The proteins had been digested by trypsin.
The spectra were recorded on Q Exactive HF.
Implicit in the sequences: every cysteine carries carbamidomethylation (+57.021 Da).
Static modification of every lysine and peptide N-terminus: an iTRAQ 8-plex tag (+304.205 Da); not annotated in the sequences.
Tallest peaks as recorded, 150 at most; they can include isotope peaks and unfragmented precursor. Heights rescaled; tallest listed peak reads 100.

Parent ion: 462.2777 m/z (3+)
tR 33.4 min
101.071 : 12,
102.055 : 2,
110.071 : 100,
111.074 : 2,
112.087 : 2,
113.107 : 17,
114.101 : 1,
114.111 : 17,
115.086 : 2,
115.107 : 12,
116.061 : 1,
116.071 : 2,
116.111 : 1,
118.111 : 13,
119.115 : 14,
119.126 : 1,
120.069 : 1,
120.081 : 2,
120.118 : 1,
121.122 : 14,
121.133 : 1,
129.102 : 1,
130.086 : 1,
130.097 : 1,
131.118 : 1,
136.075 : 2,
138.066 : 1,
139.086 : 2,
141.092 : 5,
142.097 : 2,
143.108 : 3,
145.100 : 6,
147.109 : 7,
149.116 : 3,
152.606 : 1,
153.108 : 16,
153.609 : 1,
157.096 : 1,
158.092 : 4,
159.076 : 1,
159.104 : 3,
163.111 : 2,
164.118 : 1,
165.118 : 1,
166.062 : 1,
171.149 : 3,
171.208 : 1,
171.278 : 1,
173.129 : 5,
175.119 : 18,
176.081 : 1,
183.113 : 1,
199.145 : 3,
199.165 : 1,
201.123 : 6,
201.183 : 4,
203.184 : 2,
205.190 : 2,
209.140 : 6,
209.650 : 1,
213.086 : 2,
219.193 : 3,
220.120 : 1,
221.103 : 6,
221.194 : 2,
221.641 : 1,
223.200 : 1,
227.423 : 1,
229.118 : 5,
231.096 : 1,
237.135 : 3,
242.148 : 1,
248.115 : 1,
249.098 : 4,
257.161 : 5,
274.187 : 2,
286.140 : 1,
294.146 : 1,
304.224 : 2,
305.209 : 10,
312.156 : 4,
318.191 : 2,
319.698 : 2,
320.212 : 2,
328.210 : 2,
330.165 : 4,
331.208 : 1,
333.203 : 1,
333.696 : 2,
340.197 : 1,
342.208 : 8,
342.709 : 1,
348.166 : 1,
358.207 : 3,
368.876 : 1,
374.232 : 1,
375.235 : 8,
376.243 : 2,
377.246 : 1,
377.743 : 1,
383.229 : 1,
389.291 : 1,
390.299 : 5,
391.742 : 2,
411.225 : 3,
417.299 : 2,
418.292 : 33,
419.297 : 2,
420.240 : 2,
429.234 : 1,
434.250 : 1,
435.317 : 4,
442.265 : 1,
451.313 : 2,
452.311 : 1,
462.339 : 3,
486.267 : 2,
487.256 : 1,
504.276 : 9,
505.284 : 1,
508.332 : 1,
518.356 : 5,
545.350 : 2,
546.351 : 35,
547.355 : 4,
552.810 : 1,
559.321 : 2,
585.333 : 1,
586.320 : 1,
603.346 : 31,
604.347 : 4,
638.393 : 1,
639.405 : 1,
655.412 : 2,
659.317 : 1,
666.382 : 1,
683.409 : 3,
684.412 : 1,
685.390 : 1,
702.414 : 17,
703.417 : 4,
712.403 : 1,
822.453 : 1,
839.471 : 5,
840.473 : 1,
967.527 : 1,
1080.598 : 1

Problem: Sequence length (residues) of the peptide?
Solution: Its length is 9 residues.

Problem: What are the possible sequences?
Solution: IQHVVETVR
Confidence: 99%
Close rivals: n/a

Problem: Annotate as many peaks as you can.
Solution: 110.071 imm(H), 546.351 b2, 418.292 b1, 603.346 y5, 175.119 y1, 113.107 reporter, 114.111 reporter, 702.414 y6, 121.122 reporter, 119.115 reporter, 118.111 reporter, 101.071 imm(Q), 115.107 reporter, 504.276 y4, 342.208 b3^2, 375.235 y3, 209.140 int HV-28, 201.123 int TV, 390.299 a1, 839.471 y7, 518.356 a2, 229.118 int VE, 257.161 y2-17, 173.129 int TV-28, 312.156 int VET-18, 604.347 y5+i, 158.092 y1-17, 547.355 b2+i, 330.165 int VET, 703.417 y6+i, 171.149 int VV-28, 683.409 b3, 358.207 y3-17, 237.135 int HV, 199.145 int VV, 486.267 y4-18, 213.086 int ET-18, 274.187 y2, 391.742 b4^2, 111.074 imm(H)+i, 419.297 b1+i, 655.412 a3, 420.240 y7^2, 112.087 imm(R-17), 333.696 b3-17^2, 102.055 imm(E), 429.234 int VVET, 840.473 y7+i, 586.320 y5-17, 666.382 b3-17, 487.256 y4-17, 231.096 int ET, 342.709 b3^2+i, 685.390 y6-17, 120.118 reporter, 505.284 y4+i, 116.111 reporter, 684.412 b3+i, 383.229 b4-17^2, 822.453 y7-17, 183.113 int TV-18, 967.527 y8, 585.333 y5-18, 333.203 b3-18^2

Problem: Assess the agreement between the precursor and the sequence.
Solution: m/z (calc) = 462.2786; error = -2.0 ppm.